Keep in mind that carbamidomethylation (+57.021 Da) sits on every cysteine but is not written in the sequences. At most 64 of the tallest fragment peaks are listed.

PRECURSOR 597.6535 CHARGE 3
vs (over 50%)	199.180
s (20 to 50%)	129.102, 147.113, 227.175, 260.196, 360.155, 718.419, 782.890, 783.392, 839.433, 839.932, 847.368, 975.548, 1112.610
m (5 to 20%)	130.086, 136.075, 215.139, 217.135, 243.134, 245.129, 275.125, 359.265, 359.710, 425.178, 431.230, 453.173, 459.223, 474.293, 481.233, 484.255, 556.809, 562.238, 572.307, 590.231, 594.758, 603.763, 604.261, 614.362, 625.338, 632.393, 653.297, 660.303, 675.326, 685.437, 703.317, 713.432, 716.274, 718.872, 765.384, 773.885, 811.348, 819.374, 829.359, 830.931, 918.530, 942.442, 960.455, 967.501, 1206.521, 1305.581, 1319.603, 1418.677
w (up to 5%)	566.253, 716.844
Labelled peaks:
129.102: y1-H2O
130.086: y1-NH3
147.113: y1
199.180: a2
215.139: int. LE-CO
217.135: int. PF-CO
227.175: b2
243.134: int. LE
245.129: int. PF
260.196: y2
275.125: int. HH
359.265: y3
359.710: y6++
360.155: int. PFD
453.173: int. EADH
459.223: int. PFDV
474.293: y4
556.809: y10++
572.307: int. PFDVL
625.338: y11++
716.844: b13++
718.419: y6
773.885: y14-H2O++
782.890: y14++
783.392: y14++ isotope
839.433: y15++
839.932: y15++ isotope
918.530: y8
942.442: b9-H2O
960.455: b9
975.548: y9
1112.610: y10
Sequence: ILEADHHGSIPFDVLK [99%]
Modified residues: none; Calculated monoisotopic mass: 1789.9363 Da; Mass error: +1.3 ppm; Matched intensity: 68%; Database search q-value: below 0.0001; Stretches of unproven order: E3-D5, P11-F12

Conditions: Biological source: Trichoplusia ni. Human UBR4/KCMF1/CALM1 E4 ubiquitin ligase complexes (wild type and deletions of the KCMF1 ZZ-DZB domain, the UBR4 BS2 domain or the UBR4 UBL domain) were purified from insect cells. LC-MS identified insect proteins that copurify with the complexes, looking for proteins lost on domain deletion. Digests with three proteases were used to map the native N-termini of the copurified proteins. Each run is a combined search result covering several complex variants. Experimental condition: strain: High Five cells; material: purified recombinant human UBR4/KCMF1/CALM1 complex with copurified insect proteins; extract: HisTrap affinity and size-exclusion purification. The enzyme used for digestion was trypsin. Fragmentation: HCD; instrument: Orbitrap Exploris 480.